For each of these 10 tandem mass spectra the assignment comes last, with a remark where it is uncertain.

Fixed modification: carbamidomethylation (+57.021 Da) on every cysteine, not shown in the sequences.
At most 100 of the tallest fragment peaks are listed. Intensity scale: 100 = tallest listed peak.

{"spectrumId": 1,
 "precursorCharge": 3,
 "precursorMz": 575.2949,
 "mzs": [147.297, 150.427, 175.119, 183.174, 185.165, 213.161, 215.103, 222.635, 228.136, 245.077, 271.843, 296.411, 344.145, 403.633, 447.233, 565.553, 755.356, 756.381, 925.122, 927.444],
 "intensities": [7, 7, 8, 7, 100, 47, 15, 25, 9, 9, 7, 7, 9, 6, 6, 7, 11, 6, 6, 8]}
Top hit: VLVDELGATAGNHSNAR
Estimated confidence: 90%
Explained intensity: 69%
Species: Sordaria macrospora
Residues the ladder does not order: V1-L2, V3-A8, T9-A10, G11-H13, S14-A16
Peak labels: 175.119 y1; 447.233 y4; 755.356 y7; 927.444 y9; 213.161 b2; 185.165 a2; 215.103 int VD; 245.077 int DE; 344.145 int VDE

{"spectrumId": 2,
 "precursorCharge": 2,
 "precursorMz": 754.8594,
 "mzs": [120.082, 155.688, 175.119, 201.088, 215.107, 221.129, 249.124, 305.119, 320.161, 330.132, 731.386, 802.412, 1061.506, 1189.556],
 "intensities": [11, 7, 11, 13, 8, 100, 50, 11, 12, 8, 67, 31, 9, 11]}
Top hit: TFAEEEAPSGMLAR
Estimated confidence: 90%
Explained intensity: 81%
Species: Sordaria macrospora
Residues the ladder does not order: T1-F2, E4-A7, P8-A13
Peak labels: 175.119 y1; 731.386 y7; 1189.556 y11; 249.124 b2; 320.161 b3; 221.129 a2; 201.088 int AE; 330.132 int AEE; 120.082 immonium F

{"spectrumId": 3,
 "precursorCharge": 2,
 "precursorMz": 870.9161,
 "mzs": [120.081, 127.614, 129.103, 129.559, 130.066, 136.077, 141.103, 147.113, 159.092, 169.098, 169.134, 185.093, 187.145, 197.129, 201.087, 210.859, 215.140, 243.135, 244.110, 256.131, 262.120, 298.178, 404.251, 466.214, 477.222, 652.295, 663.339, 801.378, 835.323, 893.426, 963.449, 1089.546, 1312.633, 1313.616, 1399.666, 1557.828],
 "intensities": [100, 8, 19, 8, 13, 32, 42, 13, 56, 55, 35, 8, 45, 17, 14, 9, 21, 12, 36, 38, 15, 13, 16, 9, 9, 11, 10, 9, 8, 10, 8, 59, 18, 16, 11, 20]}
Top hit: WGFGGFPVTESGDIGSK
Estimated confidence: 90%
Explained intensity: 43%
Species: Sordaria macrospora
Residues the ladder does not order: W1-G2, F3-F6, P7-V8, T9-E10, S11-D13, I14-S16
Peak labels: 147.113 y1; 404.251 y4; 663.339 y7; 893.426 y9; 1089.546 y11; 244.110 b2; 652.295 b6; 129.103 y1-H2O; 262.120 int GFG; 298.178 int PVT; 120.081 immonium F; 159.092 immonium W

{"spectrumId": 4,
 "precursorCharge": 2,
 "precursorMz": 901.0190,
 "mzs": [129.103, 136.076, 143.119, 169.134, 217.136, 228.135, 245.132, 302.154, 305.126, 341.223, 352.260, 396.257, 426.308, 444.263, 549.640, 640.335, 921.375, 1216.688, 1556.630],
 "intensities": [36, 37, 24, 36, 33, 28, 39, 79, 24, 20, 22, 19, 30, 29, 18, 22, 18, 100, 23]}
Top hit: LMGLGLPGSGLLDAIVFK
Estimated confidence: 60%
Peak labels: 1216.688 y12; 245.132 b2; 302.154 b3; 129.103 y1-H2O; 217.136 a2; 228.135 int GLG

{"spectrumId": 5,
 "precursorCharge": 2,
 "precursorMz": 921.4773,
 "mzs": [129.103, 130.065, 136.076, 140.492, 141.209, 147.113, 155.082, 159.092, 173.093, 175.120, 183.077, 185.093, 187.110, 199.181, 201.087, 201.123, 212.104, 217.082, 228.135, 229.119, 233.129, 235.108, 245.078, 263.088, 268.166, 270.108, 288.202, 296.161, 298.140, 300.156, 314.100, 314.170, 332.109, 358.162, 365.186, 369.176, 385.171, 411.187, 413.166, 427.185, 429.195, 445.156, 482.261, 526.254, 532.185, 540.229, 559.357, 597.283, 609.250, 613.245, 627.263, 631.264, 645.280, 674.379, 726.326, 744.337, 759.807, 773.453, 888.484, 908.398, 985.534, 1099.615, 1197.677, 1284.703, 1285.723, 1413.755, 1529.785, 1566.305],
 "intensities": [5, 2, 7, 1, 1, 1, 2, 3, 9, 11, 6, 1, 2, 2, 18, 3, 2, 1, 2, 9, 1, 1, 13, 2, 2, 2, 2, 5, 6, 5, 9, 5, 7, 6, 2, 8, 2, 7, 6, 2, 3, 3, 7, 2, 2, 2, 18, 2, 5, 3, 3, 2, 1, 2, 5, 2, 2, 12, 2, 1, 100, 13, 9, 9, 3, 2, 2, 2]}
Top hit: EAIDESVLPDVDATVLR
Estimated confidence: 99%
Explained intensity: 72%
Species: Sordaria macrospora
Residues the ladder does not order: E1-A2, A13-V15
Peak labels: 175.120 y1; 288.202 y2; 559.357 y5; 674.379 y6; 773.453 y7; 888.484 y8; 985.534 y9; 1197.677 y11; 1284.703 y12; 1413.755 y13; 201.087 b2; 314.170 b3; 429.195 b4; 645.280 b6; 744.337 b7; 183.077 b2-H2O; 296.161 b3-H2O; 411.187 b4-H2O; 540.229 b5-H2O; 627.263 b6-H2O; 726.326 b7-H2O; 173.093 a2; 201.123 int TV; 217.082 int ES; 229.119 int ID; 245.078 int DE; 300.156 int AID; 314.100 int DES-H2O; 332.109 int DES; 358.162 int IDE; 427.185 int PDVD

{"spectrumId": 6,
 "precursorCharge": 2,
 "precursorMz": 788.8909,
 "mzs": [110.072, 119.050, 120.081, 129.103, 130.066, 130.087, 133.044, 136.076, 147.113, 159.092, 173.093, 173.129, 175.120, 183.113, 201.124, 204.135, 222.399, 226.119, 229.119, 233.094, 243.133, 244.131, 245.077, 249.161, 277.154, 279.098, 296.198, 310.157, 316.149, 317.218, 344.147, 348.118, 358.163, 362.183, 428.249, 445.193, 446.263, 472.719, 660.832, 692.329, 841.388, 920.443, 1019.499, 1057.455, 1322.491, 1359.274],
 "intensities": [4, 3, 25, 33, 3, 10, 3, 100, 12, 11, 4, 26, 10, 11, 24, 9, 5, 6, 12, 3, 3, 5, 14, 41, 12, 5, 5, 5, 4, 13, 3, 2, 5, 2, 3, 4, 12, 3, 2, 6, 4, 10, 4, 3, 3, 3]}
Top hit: ISLDEVEVMDELGK
Estimated confidence: 99%
Explained intensity: 39%
Species: Sordaria macrospora
Residues the ladder does not order: I1-S2, L3-V6, E7-V8, M9-D10
Peak labels: 147.113 y1; 204.135 y2; 317.218 y3; 446.263 y4; 692.329 y6; 920.443 y8; 201.124 b2; 129.103 y1-H2O; 130.087 y1-NH3; 428.249 y4-H2O; 183.113 b2-H2O; 296.198 b3-H2O; 173.129 a2; 316.149 int SLD; 344.147 int DEV; 358.163 int LDE; 445.193 int SLDE

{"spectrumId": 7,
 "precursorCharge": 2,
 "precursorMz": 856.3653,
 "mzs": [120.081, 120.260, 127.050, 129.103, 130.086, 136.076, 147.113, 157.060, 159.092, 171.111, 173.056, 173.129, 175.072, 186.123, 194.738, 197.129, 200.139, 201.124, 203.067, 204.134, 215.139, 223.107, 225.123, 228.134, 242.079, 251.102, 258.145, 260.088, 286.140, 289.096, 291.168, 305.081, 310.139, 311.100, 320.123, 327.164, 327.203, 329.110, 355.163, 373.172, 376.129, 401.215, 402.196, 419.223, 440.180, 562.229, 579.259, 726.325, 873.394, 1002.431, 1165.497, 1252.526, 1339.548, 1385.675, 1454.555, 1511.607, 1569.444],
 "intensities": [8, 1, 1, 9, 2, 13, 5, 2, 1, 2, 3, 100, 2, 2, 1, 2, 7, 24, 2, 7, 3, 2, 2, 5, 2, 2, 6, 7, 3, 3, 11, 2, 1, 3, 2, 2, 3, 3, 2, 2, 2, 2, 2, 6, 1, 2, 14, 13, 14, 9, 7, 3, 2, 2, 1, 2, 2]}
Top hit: TVGDTNEGDMSNSTQR
Estimated confidence: 60%
Peak labels: 1339.548 y12; 1511.607 y14; 201.124 b2; 258.145 b3; 373.172 b4; 355.163 b4-H2O; 173.129 a2; 173.056 int GD

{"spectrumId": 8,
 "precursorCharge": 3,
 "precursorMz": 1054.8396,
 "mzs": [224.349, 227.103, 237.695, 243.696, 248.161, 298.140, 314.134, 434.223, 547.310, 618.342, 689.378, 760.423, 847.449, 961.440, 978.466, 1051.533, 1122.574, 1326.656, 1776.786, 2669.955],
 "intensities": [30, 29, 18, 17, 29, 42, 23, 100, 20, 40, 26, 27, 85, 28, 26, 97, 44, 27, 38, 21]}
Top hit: TYNGPQVAFPDTPEAFTGFAGFSAAAIDATK
Estimated confidence: 90%
Explained intensity: 84%
Species: Sordaria macrospora
Residues the ladder does not order: T1-F9, P10-T17, G18-F19, G21-F22, D28-A29, T30-K31
Peak labels: 248.161 y2; 434.223 y4; 547.310 y5; 618.342 y6; 689.378 y7; 760.423 y8; 847.449 y9; 1051.533 y11; 1122.574 y12; 1326.656 y14; 978.466 b9; 961.440 b9-NH3; 227.103 int PE; 298.140 int PEA; 314.134 int PDT

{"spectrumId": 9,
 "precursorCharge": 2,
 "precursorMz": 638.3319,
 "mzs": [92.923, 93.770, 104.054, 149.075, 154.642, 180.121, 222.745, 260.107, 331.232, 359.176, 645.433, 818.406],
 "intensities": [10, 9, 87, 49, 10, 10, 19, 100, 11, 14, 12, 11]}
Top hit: MQVVCQAQLAK
Estimated confidence: 90%
Explained intensity: 65%
Species: Sordaria macrospora
Residues the ladder does not order: M1-Q2, C5-Q8, L9-K11
Peak labels: 331.232 y3; 818.406 y7; 260.107 b2; 359.176 b3; 104.054 immonium M

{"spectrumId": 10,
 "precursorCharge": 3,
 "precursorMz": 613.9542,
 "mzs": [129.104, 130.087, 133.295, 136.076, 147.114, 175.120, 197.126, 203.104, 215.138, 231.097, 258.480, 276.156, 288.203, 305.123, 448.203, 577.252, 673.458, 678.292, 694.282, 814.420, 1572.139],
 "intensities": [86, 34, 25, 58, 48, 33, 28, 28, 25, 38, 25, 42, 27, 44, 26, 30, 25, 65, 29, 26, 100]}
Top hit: FENSVITEEITEGDEK
Estimated confidence: 90%
Explained intensity: 36%
Species: Sordaria macrospora
Residues the ladder does not order: F1-I10, T11-E12, G13-D14
Peak labels: 147.114 y1; 276.156 y2; 448.203 y4; 678.292 y6; 129.104 y1-H2O; 130.087 y1-NH3

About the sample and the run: Source organism: Sordaria macrospora. Peptides were generated by digestion with trypsin. Instrument for these spectra: Q Exactive HF. Peaks come from MaxQuant's processed lists, in which most multiply charged fragments are given as 1+.